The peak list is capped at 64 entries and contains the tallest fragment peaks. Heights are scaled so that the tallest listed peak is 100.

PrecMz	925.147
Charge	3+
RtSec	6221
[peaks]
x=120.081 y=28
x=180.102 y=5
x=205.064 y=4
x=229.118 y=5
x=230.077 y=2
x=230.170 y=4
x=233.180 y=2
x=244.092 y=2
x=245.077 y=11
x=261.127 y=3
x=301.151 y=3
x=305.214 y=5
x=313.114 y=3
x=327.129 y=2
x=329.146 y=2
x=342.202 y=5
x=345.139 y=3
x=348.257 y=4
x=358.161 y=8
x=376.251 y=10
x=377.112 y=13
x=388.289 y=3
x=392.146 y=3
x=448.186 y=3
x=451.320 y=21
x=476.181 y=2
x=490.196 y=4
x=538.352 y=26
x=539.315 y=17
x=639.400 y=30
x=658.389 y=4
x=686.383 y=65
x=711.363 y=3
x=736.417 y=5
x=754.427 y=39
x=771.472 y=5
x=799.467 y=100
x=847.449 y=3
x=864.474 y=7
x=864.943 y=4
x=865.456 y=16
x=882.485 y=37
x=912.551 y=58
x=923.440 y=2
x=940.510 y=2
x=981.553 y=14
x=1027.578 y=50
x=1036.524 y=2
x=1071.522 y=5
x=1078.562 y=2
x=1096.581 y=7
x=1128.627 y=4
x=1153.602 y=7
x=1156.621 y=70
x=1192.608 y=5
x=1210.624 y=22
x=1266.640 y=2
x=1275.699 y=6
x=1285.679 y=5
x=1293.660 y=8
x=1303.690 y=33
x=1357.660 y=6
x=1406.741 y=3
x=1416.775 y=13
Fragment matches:
451.320	y1 +K[TMTpro]
538.352	y2 +S
639.400	y3 +T
754.427	y4 +D
882.485	y5 +Q
981.553	y6 +V
1096.581	y7 +D
1153.602	y8 +G
1210.624	y9 +G
1357.660	y10 +M[Oxidation]
376.251	b1 +[TMTpro]-A
539.315	b2 +Y
686.383	b3 +F
799.467	b4 +I
912.551	b5 +L
1027.578	b6 +D
1156.621	b7 +E
1303.690	b8 +F
1416.775	b9 +L
736.417	y4-H2O
864.474	y5-H2O
865.456	y5-NH3
1078.562	y7-H2O
1192.608	y9-H2O
1293.660	y10-CH4SO
1406.741	y11-CH4SO
1285.679	b8-H2O
348.257	a1
658.389	a3
771.472	a4
1128.627	a7
1275.699	a8
205.064	int. M[Oxidation]G
229.118	int. LD
230.077	int. GGD
244.092	int. QD
245.077	int. DE
261.127	int. LM[Oxidation]
327.129	int. QDT-H2O
329.146	int. GGDV
342.202	int. ILD
345.139	int. QDT
358.161	int. LDE
377.112	int. M[Oxidation]GGD
392.146	int. DEF
120.081	imm F
305.214	cleaved tag
ID: [TMTpro]-AYFILDEFLM[Oxidation]GGDVQDTSK[TMTpro] (secure)
Share of listed intensity explained: 94%; Backbone bonds with an ion: 18 of 18; Neutral mass: 2772.419 Da; Residues the ladder does not order: none

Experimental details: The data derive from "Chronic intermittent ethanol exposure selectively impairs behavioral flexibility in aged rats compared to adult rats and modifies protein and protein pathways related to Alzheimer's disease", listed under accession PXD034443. The sample derives from Rattus norvegicus. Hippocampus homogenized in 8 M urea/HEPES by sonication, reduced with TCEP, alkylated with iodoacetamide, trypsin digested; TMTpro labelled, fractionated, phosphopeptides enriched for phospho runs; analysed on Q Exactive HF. The sample: material: hippocampus; time: aged (70 weeks old at start); tmt mix: ethanol gavage and water gavage rats; fraction: 6. Protein cleavage by trypsin. Instrument for these spectra: Q Exactive HF.